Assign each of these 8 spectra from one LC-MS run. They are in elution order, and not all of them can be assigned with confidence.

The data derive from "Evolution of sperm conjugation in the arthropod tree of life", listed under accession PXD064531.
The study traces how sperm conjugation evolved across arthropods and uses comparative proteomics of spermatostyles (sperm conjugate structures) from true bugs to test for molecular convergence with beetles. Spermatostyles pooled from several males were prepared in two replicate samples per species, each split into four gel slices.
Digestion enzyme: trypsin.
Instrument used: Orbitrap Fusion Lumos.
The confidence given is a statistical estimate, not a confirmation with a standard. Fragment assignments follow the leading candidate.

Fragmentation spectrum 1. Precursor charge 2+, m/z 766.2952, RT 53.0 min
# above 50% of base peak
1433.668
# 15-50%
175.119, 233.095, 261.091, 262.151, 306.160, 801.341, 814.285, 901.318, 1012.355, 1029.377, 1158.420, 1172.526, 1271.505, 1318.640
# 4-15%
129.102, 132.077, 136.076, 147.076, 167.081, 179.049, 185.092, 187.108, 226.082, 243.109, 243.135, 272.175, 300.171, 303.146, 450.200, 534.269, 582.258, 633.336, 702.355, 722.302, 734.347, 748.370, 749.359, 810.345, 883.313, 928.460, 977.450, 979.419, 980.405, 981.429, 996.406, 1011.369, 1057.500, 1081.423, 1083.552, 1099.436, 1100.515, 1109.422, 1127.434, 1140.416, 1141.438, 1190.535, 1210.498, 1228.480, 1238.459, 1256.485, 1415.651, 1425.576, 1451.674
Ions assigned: nothing assigned
Leading candidate: no reliable match
Precursor neutral mass: 1530.576 Da

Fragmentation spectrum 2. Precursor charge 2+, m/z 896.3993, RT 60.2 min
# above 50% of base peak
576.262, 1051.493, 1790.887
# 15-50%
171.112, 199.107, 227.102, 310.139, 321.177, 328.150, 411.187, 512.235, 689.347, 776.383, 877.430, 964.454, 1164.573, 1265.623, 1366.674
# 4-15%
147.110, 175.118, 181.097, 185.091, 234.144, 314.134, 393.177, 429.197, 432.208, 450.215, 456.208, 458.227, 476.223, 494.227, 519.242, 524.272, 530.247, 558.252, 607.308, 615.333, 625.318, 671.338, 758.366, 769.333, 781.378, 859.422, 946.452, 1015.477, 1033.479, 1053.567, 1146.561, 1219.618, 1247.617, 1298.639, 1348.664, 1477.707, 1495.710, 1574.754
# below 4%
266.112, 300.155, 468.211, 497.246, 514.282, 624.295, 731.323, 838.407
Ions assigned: 234.144 y2, 321.177 y3, 450.215 y4, 199.107 b2, 328.150 b3, 429.197 b4, 530.247 b5, 432.208 y4-H2O, 519.242 y5-H3PO4, 576.262 y6-H3PO4, 689.347 y7-H3PO4, 776.383 y8-H3PO4, 877.430 y9-H3PO4, 964.454 y10-H3PO4, 1051.493 y11-H3PO4, 1164.573 y12-H3PO4, 1265.623 y13-H3PO4, 1366.674 y14-H3PO4, 1495.710 y15-H3PO4, 181.097 b2-H2O, 310.139 b3-H2O, 411.187 b4-H2O, 512.235 b5-H2O, 625.318 b6-H2O, 171.112 a2, 300.155 a3, 227.102 internal-PE
Leading candidate: TPETTLSSTSLGS[Phospho]ESSK
Reliability: secure
Chemical formula: C69H119N18O35P; Precursor neutral mass: 1790.784 Da

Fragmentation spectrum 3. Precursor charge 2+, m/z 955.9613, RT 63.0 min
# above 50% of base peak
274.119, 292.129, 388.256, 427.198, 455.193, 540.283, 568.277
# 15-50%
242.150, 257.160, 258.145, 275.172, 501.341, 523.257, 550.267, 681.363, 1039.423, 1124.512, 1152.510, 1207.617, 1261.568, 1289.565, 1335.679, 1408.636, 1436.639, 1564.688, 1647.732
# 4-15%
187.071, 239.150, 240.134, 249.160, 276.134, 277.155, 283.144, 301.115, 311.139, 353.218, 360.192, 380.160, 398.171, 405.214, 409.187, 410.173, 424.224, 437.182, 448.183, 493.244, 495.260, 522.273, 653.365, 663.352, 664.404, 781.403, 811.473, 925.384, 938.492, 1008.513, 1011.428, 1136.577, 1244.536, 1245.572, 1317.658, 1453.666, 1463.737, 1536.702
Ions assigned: nothing assigned
Leading candidate: unknown
Precursor neutral mass: 1909.908 Da

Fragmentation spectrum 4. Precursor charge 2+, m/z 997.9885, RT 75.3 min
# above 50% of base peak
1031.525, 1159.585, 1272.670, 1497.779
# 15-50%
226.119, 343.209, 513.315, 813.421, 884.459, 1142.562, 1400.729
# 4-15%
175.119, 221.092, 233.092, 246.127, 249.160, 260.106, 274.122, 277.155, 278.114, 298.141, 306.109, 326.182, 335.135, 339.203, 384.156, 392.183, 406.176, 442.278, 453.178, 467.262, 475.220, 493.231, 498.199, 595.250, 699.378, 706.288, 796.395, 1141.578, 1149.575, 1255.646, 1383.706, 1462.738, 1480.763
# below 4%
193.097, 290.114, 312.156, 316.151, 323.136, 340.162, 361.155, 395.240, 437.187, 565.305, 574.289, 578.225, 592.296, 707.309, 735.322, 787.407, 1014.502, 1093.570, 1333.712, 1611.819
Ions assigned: 175.119 y1, 343.209 y3, 442.278 y4, 513.315 y5, 699.378 y7, 813.421 y8, 884.459 y9, 1031.525 y10, 1159.585 y11, 1272.670 y12, 1400.729 y13, 1497.779 y14, 1611.819 y15, 221.092 b2, 384.156 b3, 498.199 b4, 595.250 b5, 326.182 y3-NH3, 796.395 y8-NH3, 1014.502 y10-NH3, 1141.578 y11-H2O, 1142.562 y11-NH3, 1255.646 y12-NH3, 1383.706 y13-NH3, 1480.763 y14-NH3, 578.225 b5-NH3, 706.288 b6-NH3, 193.097 a2, 226.119 internal-PQ, 278.114 internal-YN, 335.135 internal-GYN, 339.203 internal-PQL, 340.162 internal-NPQ, 467.262 internal-PQLQ
Leading candidate: YGYNPQLQFANGEAVPAR
Reliability: secure
Chemical formula: C90H131N25O27; Precursor neutral mass: 1993.962 Da

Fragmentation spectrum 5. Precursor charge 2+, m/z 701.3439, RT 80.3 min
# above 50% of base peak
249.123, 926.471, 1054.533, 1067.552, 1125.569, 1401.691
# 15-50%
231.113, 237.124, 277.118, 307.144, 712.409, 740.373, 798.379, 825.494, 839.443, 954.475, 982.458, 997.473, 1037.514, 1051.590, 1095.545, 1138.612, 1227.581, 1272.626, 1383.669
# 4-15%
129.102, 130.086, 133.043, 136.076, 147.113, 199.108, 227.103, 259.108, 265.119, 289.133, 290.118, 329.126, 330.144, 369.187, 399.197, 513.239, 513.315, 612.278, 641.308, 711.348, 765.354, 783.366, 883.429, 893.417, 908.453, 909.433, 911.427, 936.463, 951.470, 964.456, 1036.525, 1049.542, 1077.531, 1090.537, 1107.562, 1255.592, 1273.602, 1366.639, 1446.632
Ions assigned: nothing assigned
Leading candidate: no peptide assigned
Precursor neutral mass: 1400.673 Da

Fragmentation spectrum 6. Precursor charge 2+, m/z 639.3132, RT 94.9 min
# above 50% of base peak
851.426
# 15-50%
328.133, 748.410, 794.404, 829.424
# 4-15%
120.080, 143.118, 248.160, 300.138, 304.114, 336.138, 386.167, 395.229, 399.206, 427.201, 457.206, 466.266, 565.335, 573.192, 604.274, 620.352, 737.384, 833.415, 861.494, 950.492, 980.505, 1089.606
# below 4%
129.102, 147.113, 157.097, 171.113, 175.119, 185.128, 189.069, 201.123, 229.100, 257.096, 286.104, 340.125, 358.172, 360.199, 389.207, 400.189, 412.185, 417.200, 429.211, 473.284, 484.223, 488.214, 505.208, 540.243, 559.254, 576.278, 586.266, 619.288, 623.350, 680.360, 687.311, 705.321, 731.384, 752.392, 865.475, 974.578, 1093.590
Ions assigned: 147.113 y1, 248.160 y2, 395.229 y3, 466.266 y4, 565.335 y5, 680.360 y6, 737.384 y7, 794.404 y8, 851.426 y9, 950.492 y10, 257.096 b2, 328.133 b3, 427.201 b4, 484.223 b5, 129.102 y1-H2O, 833.415 y9-H2O, 229.100 a2, 300.138 a3, 399.206 a4, 143.118 internal-AV-CO, 157.097 internal-VG, 171.113 internal-AV, 185.128 internal-LA, 120.080 imm. F
Leading candidate: C[Pyro-carbamidomethyl]LAVGGGDVAFTK
Reliability: favoured
Precursor neutral mass: 1276.612 Da

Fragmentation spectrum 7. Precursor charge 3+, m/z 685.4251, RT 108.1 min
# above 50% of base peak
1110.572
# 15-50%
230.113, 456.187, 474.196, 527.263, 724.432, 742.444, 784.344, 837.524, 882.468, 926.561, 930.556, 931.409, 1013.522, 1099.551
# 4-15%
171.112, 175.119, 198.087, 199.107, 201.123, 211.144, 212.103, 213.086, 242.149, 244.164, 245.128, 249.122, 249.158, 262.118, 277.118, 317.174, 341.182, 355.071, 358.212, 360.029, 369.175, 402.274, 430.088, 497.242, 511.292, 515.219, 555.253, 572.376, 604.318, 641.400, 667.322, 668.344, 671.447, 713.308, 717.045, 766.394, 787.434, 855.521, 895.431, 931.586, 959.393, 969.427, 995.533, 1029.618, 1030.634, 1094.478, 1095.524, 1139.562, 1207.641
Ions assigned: 402.274 y4, 572.376 y6, 671.447 y7, 930.556 y10, 1029.618 y11, 641.400 b6, 742.444 b7, 855.521 b8, 926.561 b9, 201.123 y2-NH3, 724.432 b7-H2O, 837.524 b8-H2O
Leading candidate: K[Carbamidomethyl]LVTAATIAVVGTTVAVIAAK
Reliability: outside chance
Precursor neutral mass: 2053.253 Da

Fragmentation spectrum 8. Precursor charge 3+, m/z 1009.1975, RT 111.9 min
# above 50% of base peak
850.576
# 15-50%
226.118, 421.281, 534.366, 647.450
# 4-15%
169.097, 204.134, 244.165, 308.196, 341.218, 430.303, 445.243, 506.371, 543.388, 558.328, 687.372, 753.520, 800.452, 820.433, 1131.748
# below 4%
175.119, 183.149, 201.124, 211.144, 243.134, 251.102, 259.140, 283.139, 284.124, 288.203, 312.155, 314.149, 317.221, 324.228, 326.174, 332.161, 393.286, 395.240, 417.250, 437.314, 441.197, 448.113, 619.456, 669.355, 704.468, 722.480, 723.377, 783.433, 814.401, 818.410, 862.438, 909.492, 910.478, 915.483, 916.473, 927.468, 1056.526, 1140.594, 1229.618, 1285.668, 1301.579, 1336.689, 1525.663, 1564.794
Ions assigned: 204.134 y2, 317.221 y3, 430.303 y4, 543.388 y5, 753.520 y7, 850.576 y8, 1131.748 y11, 814.401 b8, 1056.526 b10, 909.492 b9-H2O, 910.478 b9-NH3, 284.124 internal-DPA, 308.196 internal-IPP, 314.149 internal-PSF-H2O, 324.228 internal-PII, 332.161 internal-PSF, 421.281 internal-IPPI, 437.314 internal-PIIL, 445.243 internal-PSFL, 534.366 internal-PPIIL, 558.328 internal-PSFLL, 647.450 internal-PPIILI, 687.372 internal-PSFLLE
Leading candidate: GSPQPSFLLEIDYNGC[Carbamidomethyl]DPAIPPIILIGK via the M+1 peak
Reliability: probable
Chemical formula: C139H218N32O41S; Precursor neutral mass: 3024.571 Da (M+1 peak)